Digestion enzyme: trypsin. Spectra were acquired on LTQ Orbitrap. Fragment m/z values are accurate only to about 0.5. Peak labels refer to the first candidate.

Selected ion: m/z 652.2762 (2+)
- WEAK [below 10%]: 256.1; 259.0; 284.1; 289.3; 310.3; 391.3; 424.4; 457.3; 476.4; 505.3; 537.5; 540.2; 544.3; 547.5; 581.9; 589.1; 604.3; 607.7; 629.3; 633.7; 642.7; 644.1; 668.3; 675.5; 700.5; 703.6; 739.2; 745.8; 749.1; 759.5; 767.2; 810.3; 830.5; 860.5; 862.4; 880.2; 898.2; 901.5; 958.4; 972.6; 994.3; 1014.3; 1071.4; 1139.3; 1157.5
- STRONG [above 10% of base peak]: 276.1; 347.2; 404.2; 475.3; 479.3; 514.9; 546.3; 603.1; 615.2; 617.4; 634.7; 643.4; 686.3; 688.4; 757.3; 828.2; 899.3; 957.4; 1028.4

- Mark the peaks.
  310.3 y2, 424.4 y3, 537.5 y4, 700.5 y5, 860.5 y6, 957.4 y7, 479.3 y7++, 1028.4 y8, 514.9 y8++, 276.1 b2, 347.2 b3, 767.2 b6, 880.2 b7, 994.3 b8, 1157.5 b9, 862.4 b7-H2O, 643.4 p-H2O++, 958.4 y7 13C

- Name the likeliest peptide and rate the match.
  #1 C(+57.02)DAPC(+57.02)YLNYK, 0.99